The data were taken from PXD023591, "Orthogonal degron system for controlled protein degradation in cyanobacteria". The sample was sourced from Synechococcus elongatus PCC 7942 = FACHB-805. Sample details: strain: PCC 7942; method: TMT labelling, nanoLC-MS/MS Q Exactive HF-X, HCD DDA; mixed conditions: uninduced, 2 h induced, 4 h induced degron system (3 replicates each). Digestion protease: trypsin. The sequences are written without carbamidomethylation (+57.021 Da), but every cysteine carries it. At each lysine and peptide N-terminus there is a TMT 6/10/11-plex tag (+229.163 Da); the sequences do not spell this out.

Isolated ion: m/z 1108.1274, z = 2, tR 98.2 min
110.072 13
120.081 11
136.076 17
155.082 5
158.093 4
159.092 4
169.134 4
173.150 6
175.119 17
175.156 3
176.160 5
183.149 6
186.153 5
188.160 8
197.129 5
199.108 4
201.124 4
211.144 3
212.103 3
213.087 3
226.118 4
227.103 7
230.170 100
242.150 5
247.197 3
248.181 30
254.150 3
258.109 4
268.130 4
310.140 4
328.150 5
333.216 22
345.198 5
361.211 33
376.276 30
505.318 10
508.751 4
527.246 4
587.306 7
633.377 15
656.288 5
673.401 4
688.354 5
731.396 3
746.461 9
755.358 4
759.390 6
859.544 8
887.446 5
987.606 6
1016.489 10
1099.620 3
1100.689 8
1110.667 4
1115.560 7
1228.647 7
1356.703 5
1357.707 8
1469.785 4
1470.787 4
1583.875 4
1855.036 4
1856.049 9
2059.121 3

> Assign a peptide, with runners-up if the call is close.
MPETAQEVLQLIQEK (0.99)

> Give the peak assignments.
230.170 intact tag; 361.211 b1; 376.276 y1; 333.216 a1; 633.377 y3; 505.318 y2; 1016.489 b7; 746.461 y4; 859.544 y5; 1100.689 y7; 1357.707 b10 isotope; 1115.560 b8; 587.306 b3; 1228.647 b9; 759.390 b5; 987.606 y6; 1356.703 b10; 656.288 int(PETAQE); 328.150 int(PET); 887.446 b6; 688.354 b4; 527.246 int(PETAQ); 310.140 int(PET-H2O); 1470.787 b11 isotope; 1855.036 y14; 1469.785 b11; 1099.620 parent-NH3^2+; 731.396 a5

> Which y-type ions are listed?
y1, y2, y3, y4, y5, y6, y7 and y14.

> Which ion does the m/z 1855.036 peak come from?
The ion y14 gives the peak at m/z 1855.036; it corresponds to the last 14 residues (PETAQEVLQLIQEK), charge 1+.

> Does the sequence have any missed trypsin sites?
No site was missed.

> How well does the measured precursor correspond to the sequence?
+3.0 ppm, based on a calculated m/z of 1108.1241.